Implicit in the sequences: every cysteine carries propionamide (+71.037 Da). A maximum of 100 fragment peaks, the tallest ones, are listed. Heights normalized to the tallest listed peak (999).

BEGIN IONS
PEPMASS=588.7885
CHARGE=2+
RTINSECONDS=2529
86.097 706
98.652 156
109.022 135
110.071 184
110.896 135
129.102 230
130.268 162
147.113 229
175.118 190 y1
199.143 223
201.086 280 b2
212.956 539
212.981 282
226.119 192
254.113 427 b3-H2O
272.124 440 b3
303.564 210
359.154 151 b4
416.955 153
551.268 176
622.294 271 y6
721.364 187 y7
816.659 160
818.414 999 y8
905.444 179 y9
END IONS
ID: (ac)-ASASPVATMSGR - 99%
Mods: acetylation on the N-terminus
Chemical formula: C47H81N15O18S
Monoisotopic mass: 1175.5605 Da
Mass error: +1.7 ppm
Intensity explained: 45%
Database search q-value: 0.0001
Source protein: 5'-deoxynucleotidase HDDC2 (HDDC2, Q0P565)
Position in protein: 2-13
Species: Bos taurus
Neutral mass: 1175.562 Da

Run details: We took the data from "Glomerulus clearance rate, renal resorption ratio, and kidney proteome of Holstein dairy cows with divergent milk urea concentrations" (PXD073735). Sample: Bos taurus. Recorded for this sample: strain: German Holstein; material: kidney cortex and medulla; medium: total mixed ration, 15% crude protein. Peptides were generated by digestion with trypsin. Spectrometer: Q Exactive HF.